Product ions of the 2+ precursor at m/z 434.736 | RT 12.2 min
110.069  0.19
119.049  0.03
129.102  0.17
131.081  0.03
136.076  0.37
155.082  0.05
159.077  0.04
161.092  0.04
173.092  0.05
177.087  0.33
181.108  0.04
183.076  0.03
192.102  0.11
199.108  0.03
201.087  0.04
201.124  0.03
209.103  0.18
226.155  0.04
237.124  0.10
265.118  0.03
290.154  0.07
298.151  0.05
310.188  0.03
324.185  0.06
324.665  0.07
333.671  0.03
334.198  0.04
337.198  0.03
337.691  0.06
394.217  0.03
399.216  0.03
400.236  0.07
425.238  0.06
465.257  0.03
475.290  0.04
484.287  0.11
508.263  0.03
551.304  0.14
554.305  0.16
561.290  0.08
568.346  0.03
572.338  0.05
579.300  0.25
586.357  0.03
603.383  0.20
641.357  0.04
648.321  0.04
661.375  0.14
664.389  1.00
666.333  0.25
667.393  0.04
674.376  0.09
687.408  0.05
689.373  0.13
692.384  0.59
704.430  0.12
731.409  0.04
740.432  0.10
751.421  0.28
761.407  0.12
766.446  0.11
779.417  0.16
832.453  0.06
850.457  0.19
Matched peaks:
- 110.07: imm H
- 159.08: y2-H2O
- 177.09: y2
- 181.11: a2
- 209.10: b2
- 290.15: b7(2+)
- 337.20: b3
- 337.69: b8-H2O(2+)
- 394.22: b4
- 508.26: b6
- 551.30: a7
- 561.29: b7-H2O
- 579.30: b7
- 664.39: a8
- 674.38: b8-H2O
- 692.38: b8
- 731.41: y9
- 751.42: a9
- 761.41: b9-H2O
- 779.42: b9
Likeliest peptide: HAKGGGALSA
Match probability: 99%
Mods: none
Elemental formula: C36H61N13O12
Monoisotopic mass: 867.4563 Da
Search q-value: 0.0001
From protein: Signal recognition particle subunit SRP54 (SRP54, P61011)
Residues: 253-262
Observed mass: 867.457 Da

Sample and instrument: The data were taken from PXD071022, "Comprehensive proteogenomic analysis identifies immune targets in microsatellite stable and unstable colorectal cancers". Sample: Homo sapiens. Conditions of this sample: material: primary tumor tissue (colon); clinical group: colorectal adenocarcinoma; extract: HLA class I peptides (W6/32 immunoprecipitation). Take into account that no protease digestion was applied to these peptides. The instrument in this experiment was Orbitrap Ascend.